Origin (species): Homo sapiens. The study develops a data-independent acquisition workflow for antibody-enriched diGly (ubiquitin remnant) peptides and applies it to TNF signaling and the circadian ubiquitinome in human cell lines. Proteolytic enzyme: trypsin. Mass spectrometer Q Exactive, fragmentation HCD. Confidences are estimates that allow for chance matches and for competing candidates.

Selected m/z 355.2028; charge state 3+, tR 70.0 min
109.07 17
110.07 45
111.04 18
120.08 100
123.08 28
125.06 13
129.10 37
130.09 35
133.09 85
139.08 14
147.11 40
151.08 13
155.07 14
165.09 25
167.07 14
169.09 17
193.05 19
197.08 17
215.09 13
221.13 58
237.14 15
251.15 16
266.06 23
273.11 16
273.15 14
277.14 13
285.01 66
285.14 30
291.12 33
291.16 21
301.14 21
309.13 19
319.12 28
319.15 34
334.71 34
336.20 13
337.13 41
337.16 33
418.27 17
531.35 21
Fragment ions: 147.11 is y1 +K; 418.27 is y4 +SAL; 531.35 is y5 +L; 334.71 is y6++ +H; 129.10 is y1-H2O; 130.09 is y1-NH3; 221.13 is a2; 110.07 is H immonium; 120.08 is F immonium
Possible peptides:
1. TFFHLSALK | secure, 99%
Mods: none; Chemical formula: C52H78N12O12; Theoretical neutral mass: 1062.5862 Da; Matched intensity: 34%; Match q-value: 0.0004; Observed mass: 1062.587 Da